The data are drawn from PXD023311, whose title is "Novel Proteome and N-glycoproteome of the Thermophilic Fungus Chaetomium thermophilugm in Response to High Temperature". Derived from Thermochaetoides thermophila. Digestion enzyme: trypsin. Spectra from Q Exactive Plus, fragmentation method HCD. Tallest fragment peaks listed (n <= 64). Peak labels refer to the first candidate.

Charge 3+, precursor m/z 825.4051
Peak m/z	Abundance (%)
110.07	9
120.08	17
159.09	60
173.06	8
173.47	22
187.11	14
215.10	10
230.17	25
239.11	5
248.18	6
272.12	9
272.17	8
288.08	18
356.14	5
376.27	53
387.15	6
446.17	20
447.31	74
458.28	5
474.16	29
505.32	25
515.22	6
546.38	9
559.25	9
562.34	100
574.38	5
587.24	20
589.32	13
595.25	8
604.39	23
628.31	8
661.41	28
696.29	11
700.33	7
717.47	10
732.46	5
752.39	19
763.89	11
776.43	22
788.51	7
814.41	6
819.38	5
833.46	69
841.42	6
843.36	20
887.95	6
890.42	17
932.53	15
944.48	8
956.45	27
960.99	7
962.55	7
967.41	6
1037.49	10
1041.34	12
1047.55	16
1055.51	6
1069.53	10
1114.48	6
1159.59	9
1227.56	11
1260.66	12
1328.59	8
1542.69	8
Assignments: 562.34 (y3); 447.31 (y2); 833.46 (y6); 159.09 (Imm-W); 376.27 (y1); 474.16 (b4); 661.41 (y4); 230.17 (cleaved tag); 776.43 (y5); 587.24 (b5); 446.17 (a4); 288.08 (b3); 120.08 (Imm-F); 1047.55 (y8); 932.53 (y7); 187.11 (internal VD-CO); 1260.66 (y11); 763.89 (y13++); 215.10 (internal VD); 110.07 (Imm-H); 559.25 (a5); 272.12 (internal GVD); 173.06 (b2); 944.48 (y16++); 1328.59 (b12); 1542.69 (b14); 700.33 (b6); 814.41 (y14++); 387.15 (internal DVGD); 515.22 (internal FTHE); 887.95 (y15++); 239.11 (internal TH)
Call: DGDWILFTHEGGVDVGDVDAK[TMT6plex]
Assignment confidence: confident
Other candidates: none close
Mods: a TMT 6/10/11-plex tag on K21; Theoretical neutral mass: 2473.1964 Da; Explained intensity: 67%; Protein: ATP citrate synthase (CTHT_0015970, G0S248); Position in protein: 147-167; Protein's organism: Chaetomium thermophilum; Neutral mass: 2473.193 Da; Residues whose order the peaks leave open: D1-G2, H9-E10